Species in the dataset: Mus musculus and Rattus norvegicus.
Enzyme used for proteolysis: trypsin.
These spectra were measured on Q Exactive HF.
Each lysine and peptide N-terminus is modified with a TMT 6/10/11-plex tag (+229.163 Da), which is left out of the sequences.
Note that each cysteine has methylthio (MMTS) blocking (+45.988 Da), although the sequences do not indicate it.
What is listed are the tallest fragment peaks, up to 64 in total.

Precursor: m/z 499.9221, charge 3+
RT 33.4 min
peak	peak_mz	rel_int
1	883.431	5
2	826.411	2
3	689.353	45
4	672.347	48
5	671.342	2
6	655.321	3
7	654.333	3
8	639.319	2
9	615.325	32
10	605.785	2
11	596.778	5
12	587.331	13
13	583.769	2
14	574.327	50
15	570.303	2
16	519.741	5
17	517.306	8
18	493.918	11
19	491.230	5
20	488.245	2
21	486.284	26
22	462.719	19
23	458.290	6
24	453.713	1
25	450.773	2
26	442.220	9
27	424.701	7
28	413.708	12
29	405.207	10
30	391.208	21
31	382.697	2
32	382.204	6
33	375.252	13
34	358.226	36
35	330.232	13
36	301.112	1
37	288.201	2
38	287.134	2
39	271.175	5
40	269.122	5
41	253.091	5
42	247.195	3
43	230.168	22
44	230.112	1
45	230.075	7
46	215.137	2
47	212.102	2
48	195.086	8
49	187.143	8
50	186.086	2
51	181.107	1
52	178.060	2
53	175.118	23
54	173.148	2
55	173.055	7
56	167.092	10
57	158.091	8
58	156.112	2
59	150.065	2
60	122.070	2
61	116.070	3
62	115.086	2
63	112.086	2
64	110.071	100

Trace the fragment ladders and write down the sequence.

Precursor: m/z 499.9221; charge: 3+; neutral mass: 1496.744 Da.

For the y series, read from the C-terminus and start from water plus a proton (19.018):
y1 175.118: +156.100 = R
y2 288.201: +113.083 = L/I
y 517.306: +229.105 = a gap that may be Q + T (this step gives no order)
y 574.327: +57.021 = G
y 689.353: +115.026 = D
y 826.411: +137.058 = H
y 883.431: +57.020 = G
Remaining mass between the last y ion and MH+: 614.32 = a stretch of undetermined residues

In the b series, reading runs from the N-terminus and begins at a proton (1.007):
b1 358.226: +357.219 = Q with the terminal +229.16
b2 486.284: +128.058 = Q
b3 615.325: +129.041 = E
b4 672.347: +57.022 = G

From these steps alone: QQEGHDG[229.105 Da]LR. Leu and Ile weigh the same, so both are written L.

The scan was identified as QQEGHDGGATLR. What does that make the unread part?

Gap 229.105 -> GAT (229.106)
The whole peptide comes to 1496.753 Da, against 1496.744 measured.

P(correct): 99%
Explained peaks: 175.118 y1, 288.201 y2, 517.306 y5, 574.327 y6, 689.353 y7, 826.411 y8, 413.708 y8++, 883.431 y9, 442.220 y9++, 358.226 b1, 486.284 b2, 615.325 b3, 672.347 b4, 405.207 b5++, 462.719 b6++, 491.230 b7++, 519.741 b8++, 605.785 b10++, 158.091 y1-NH3, 271.175 y2-NH3, 671.342 y7-H2O, 654.333 b4-H2O, 655.321 b4-NH3, 453.713 b6-H2O++, 596.778 b10-H2O++, 330.232 a1, 458.290 a2, 587.331 a3, 493.918 parent-H2O+++, 167.092 int. GH-CO, 173.055 int. DG, 186.086 int. GGA, 187.143 int. TL-CO, 195.086 int. GH, 212.102 int. GAT-H2O, 215.137 int. TL, 230.075 int. DGG, 230.112 int. GAT, 253.091 int. HD, 287.134 int. GGAT, 301.112 int. DGGA, 110.071 immonium H, 112.086 immonium R-NH3, 230.168 cleaved tag